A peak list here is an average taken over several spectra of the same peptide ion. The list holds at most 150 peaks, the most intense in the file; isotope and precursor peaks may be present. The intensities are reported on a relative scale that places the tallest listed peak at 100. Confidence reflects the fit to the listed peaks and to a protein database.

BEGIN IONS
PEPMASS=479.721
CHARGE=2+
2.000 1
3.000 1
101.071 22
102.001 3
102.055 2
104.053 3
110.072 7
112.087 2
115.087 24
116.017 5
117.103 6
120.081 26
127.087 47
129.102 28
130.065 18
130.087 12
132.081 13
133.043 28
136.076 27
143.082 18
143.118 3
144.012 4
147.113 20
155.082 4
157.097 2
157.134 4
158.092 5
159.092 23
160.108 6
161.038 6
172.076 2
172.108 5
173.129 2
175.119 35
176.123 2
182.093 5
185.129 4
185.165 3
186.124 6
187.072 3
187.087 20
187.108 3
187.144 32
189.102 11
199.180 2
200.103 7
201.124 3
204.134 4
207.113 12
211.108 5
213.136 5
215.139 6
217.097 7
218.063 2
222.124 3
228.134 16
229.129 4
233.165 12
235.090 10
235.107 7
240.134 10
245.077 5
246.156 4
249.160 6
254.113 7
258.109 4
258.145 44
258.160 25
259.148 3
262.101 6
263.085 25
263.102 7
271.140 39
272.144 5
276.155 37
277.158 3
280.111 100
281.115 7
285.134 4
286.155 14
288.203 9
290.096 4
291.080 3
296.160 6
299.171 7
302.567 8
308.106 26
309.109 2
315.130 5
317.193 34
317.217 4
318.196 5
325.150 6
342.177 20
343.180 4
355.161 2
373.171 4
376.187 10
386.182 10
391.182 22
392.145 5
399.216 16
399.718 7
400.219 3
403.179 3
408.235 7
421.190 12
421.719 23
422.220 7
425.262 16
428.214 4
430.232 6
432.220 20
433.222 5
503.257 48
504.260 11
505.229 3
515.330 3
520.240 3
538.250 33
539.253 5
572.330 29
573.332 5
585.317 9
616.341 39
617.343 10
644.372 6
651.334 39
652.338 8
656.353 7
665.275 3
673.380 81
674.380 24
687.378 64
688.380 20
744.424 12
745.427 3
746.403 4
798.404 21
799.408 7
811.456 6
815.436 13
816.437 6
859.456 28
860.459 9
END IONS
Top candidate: C(cam)FLFDEK
Estimated confidence: 0.99
Elemental formula: C44H63N9O13S
Calculated mass: 957.4266 Da
Intensity explained: 28%
Bond coverage: 6 of 6
Source protein: Phosphomannomutase (manB, P24175)
Protein's organism: Escherichia coli
Ions assigned: a2 (280.111) | y2-H2O (258.145) | y5 (651.334) | y2 (276.155) | y4 (538.250) | a1 (133.043) | y1-H2O (129.102) | imm(F) (120.081) | b2 (308.106) | y3 (391.182) | y6 (798.404) | y1 (147.113) | y1-NH3 (130.087) | b3 (421.190) | LFD internal (376.187) | y5 M+1 (652.338) | a2 M+1 (281.115) | y6 M+1 (799.408) | y4 M+1 (539.253) | FDE internal (392.145) | b2-H2O (290.096) | y3-H2O (373.171) | y4-H2O (520.240) | b5-H2O (665.275) | y2 M+1 (277.158) | LFDE internal (505.229) | b3-H2O (403.179) | y2-H2O M+1 (259.148) | imm(E) (102.055) | b2 M+1 (309.109)

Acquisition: The sample comes from Escherichia coli. Acquired with HCD fragmentation.